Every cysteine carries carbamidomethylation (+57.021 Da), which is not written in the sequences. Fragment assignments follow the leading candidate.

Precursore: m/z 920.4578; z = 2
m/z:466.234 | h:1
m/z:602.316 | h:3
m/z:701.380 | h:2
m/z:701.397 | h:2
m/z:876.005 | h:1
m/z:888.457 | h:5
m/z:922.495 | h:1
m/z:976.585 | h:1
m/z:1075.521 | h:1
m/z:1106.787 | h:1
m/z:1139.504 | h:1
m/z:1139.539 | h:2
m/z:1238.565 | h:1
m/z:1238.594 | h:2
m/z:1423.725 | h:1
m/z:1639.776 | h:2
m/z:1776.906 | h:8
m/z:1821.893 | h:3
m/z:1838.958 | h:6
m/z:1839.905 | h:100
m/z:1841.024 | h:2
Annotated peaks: 466.234 (y(4)); 1139.539 (y(10)); 1238.594 (y(11)); 1423.725 (y(13)); 1639.776 (y(15)); 602.316 (b(6)); 701.380 (b(7)); 888.457 (precursor-64^2); 1839.905 (precursor)
Rank 1: SLSEGKVTQSEIDM[Oxidation]ATK
Certainty: good, 90%
Molecular formula: C75H130N20O31S
Calculated monoisotopic mass: 1838.8932 Da
Intensity explained: 81%
Backbone bonds with an ion: 5 of 16
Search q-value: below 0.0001
Species: Chryseobacterium nematophagum
Observed mass: 1838.901 Da

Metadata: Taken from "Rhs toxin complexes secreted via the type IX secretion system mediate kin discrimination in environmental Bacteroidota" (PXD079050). The sample comes from Chryseobacterium nematophagum. Sample details: material: culture supernatant (secreted proteins); time: overnight culture; extract: TCA precipitation. Peptides were produced with trypsin as the protease. The measurements were made on timsTOF HT.